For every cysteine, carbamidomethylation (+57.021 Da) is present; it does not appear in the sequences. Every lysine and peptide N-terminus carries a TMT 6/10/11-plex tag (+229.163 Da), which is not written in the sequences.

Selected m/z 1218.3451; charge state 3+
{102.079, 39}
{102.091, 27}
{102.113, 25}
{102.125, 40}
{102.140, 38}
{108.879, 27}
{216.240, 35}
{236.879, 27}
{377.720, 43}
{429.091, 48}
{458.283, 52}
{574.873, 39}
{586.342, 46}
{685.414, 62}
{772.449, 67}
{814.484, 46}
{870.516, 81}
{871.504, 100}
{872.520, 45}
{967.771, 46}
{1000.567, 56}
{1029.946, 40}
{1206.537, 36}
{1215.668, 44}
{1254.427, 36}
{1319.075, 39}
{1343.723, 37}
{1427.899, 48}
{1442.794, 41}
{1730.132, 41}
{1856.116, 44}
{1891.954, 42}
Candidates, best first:
1. DLQVSVESQQVQQVEVEATVKPELTAALR (90%)
PTMs: only the fixed ones
Molecular formula: C153[13C]8H272N40[15N]2O53
Theoretical neutral mass: 3652.0089 Da
Precursor mass error: +1.3 ppm
Bonds covered: 13 of 28
Neutral mass: 3652.013 Da
Order taken from the database: D1-L2, S8-Q9, Q12-V14, E15-V16, E17-A18, T19-K21, P22-R29
Peak annotations: 458.283 is b(2), 586.342 is b(3), 685.414 is b(4), 772.449 is b(5), 814.484 is y(13)^2, 870.516 is y(8), 871.504 is b(6), 1000.567 is b(7), 1215.668 is b(9), 1343.723 is b(10), 1427.899 is y(11), 1442.794 is b(11), 1856.116 is y(15)

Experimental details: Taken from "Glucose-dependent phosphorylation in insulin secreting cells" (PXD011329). Sample origin: Rattus norvegicus. Proteins were proteolysed with trypsin. Run on LTQ Orbitrap Elite.